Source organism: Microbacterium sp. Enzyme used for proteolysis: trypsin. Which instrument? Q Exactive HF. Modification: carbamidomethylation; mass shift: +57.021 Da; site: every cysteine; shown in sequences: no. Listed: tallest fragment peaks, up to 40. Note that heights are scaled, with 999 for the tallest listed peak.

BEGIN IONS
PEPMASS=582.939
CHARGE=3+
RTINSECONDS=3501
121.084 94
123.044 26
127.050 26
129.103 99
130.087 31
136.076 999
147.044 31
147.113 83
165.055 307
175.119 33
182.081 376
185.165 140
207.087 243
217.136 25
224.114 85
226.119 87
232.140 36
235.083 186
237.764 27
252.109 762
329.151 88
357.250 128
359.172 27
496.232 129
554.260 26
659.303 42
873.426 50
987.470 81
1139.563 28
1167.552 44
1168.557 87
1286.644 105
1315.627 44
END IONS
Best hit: HNPFYTNYRPQFY, probability 99%
Chemical formula: C84H107N21O21 | Monoisotopic mass: 1745.7950 Da | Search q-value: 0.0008 | Measured neutral mass: 1745.795 Da | Order not fixed by the main ion series: H1-N2, P3-F4, Y5-T6, Y8-R9, P10-Q11
Fragment ions:
- 136.076: imm. Y
- 182.081: y1+
- 224.114: a2+
- 226.119: internal PQ
- 235.083: b2-NH3+
- 252.109: b2+
- 329.151: y2+
- 359.172: internal NPF
- 496.232: b4+
- 554.260: y4+
- 873.426: y6+
- 987.470: y7+